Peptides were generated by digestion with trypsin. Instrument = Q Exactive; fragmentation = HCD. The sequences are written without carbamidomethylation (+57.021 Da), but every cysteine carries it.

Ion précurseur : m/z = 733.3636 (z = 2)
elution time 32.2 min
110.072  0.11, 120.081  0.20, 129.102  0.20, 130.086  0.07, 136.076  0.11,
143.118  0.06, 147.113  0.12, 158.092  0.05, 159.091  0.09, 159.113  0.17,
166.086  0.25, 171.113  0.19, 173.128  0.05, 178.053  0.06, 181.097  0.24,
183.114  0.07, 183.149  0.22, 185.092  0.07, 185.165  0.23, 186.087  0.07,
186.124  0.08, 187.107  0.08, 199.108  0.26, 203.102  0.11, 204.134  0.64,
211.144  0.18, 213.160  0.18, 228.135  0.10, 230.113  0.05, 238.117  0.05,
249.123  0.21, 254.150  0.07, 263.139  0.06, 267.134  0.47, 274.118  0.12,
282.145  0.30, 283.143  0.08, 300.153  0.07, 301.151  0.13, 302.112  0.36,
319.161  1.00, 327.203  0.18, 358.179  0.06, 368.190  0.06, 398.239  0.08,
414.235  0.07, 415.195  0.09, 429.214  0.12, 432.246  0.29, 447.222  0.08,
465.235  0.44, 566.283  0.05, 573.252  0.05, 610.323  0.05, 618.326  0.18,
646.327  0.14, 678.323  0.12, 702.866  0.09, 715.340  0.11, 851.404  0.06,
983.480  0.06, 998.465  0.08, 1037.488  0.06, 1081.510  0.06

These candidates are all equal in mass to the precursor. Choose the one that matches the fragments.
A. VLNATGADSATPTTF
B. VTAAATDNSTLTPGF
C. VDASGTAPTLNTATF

A.

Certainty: confident
Peak identities:
ion	m/z
Imm-F	120.081
y1	166.086
a2	185.165
b2	213.160
internal-ATG	230.113
y2-H2O	249.123
y2	267.134
internal-TPT-H2O	282.145
internal-TPT	300.153
internal-ATGA	301.151
b3	327.203
b4	398.239
y4-H2O	447.222
y4	465.235
y5	566.283
b7-NH3	610.323
b11-H2O	983.480
b12-NH3	1081.510